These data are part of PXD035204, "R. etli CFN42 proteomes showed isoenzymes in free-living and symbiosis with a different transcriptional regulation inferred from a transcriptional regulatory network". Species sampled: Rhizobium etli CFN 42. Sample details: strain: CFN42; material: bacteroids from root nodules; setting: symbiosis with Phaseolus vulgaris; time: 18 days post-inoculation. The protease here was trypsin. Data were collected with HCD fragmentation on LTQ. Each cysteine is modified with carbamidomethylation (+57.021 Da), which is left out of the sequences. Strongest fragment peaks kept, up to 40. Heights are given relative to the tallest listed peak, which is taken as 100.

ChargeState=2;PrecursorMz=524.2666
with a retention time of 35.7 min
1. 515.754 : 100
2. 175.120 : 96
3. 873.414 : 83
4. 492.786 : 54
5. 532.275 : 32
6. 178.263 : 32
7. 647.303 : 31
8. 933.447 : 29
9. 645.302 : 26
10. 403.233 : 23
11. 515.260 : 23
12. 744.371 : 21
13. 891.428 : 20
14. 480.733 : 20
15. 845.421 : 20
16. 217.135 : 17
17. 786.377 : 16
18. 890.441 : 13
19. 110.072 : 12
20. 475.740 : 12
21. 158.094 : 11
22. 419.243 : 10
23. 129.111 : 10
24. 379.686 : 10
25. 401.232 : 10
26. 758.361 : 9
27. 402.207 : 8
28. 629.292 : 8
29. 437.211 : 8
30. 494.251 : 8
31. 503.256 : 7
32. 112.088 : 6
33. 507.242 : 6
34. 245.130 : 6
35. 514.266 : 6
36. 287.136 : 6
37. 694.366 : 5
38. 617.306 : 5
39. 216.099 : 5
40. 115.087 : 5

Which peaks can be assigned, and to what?
515.754 = precursor-NH3^2 | 175.120 = y1 | 873.414 = b7 | 532.275 = y4 | 647.303 = y5 | 933.447 = y7-NH3 | 645.302 = b5 | 403.233 = y3 | 515.260 = precursor-H2O^2 | 744.371 = b6 | 845.421 = a7 | 217.135 = a2 | 786.377 = y6-NH3 | 475.740 = y7^2 | 158.094 = y1-NH3 | 401.232 = b3 | 402.207 = y6^2 | 629.292 = y5-H2O | 437.211 = b7^2 | 112.088 = imm(R-NH3) | 245.130 = b2 | 514.266 = y4-H2O | 287.136 = y2-NH3 | 617.306 = a5

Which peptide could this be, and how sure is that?
PFRDEVER (99%)